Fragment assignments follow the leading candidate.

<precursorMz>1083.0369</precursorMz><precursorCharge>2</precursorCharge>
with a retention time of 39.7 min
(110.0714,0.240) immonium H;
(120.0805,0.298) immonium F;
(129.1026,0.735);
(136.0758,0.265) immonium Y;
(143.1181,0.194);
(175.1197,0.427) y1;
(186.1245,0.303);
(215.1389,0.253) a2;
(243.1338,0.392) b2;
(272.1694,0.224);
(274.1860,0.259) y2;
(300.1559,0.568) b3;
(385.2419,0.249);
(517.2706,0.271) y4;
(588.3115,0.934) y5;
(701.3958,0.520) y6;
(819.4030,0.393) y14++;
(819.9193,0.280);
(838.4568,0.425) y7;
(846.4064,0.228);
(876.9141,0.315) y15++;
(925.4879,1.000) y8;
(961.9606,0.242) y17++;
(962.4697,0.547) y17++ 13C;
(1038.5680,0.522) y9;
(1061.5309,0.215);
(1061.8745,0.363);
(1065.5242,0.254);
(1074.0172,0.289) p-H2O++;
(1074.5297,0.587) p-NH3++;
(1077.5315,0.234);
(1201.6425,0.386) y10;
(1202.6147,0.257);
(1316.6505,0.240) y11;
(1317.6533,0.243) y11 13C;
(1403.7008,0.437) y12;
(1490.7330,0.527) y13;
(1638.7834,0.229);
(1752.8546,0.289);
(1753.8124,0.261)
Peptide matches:
- LEGIDFSSDYLSHIANEVR: high, 99%
Mass error: +7.2 ppm
Source protein: Isoleucine--tRNA ligase (ileS, Q6LX78)
Location: 981-999
Measured neutral mass: 2164.059 Da
Residues the ladder does not order: L1-E2, N16-E17

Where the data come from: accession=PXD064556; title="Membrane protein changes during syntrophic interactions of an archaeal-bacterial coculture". The study's record names Nitratidesulfovibrio vulgaris str. Hildenborough and Methanococcus maripaludis S2. The sample: treatment: monoculture; material: whole cells; medium: CCMA medium, anaerobic, 37 °C; time: stationary phase. Peptides were generated by digestion with trypsin. The instrument was Orbitrap Exploris 480, and the fragmentation method was HCD.